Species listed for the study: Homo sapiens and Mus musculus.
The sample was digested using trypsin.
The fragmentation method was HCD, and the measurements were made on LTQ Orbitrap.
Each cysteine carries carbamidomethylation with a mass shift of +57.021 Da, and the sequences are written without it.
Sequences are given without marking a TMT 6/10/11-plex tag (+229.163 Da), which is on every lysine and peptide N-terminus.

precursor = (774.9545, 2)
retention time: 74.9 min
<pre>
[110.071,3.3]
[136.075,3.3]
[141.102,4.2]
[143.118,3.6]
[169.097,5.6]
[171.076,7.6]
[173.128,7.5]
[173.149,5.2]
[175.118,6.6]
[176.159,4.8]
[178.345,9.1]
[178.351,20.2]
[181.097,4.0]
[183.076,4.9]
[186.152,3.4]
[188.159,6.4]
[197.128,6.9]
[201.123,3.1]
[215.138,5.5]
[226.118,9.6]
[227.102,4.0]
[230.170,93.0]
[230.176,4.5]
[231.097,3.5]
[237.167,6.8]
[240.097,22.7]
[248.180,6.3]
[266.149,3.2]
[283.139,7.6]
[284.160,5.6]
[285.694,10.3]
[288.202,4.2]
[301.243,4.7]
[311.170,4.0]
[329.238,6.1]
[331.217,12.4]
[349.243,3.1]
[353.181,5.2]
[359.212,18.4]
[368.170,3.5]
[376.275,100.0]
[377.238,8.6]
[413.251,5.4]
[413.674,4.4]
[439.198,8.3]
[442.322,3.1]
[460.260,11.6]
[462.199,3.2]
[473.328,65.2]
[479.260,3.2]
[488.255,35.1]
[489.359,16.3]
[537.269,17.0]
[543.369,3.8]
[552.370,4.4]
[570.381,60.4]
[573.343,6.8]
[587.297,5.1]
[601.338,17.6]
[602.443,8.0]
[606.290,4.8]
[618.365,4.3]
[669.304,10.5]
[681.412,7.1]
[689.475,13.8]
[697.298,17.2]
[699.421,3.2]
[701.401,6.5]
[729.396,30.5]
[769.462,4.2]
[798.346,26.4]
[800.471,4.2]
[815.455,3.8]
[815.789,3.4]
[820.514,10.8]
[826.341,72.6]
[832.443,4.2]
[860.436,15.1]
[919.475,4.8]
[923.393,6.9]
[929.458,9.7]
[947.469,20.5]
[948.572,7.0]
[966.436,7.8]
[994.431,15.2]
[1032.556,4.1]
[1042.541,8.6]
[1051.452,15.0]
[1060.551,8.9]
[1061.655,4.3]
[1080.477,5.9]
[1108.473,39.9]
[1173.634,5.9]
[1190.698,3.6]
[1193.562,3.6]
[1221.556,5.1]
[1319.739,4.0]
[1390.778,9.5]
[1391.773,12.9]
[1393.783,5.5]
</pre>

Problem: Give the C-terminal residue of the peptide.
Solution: Residue: lysine (K).

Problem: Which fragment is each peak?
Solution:
m/z 230.17: tag ion
m/z 331.22: a1
m/z 359.21: b1
m/z 376.28: y1
m/z 460.26: a2
m/z 488.26: b2
m/z 489.36: y2
m/z 573.34: a3
m/z 601.34: b3
m/z 602.44: y3
m/z 689.48: y4
m/z 701.40: a4
m/z 729.40: b4
m/z 820.51: y5
m/z 832.44: a5
m/z 860.44: b5
m/z 919.48: a6
m/z 929.46: b6-H2O
m/z 947.47: b6
m/z 948.57: y6
m/z 1032.56: a7
m/z 1042.54: b7-H2O
m/z 1060.55: b7
m/z 1061.66: y7
m/z 1173.63: b8
m/z 1190.70: y8

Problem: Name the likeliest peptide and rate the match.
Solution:
1. EELQMSLLK (99%)

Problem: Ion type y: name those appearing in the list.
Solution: y1, y2, y3, y4, y5, y6, y7 and y8.

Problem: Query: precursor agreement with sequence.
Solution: Theoretical m/z 774.9572; mass error -3.5 ppm.

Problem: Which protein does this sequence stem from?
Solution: Thyroid receptor-interacting protein 11 (TRIP11, Q15643, Homo sapiens), residues 439 to 447.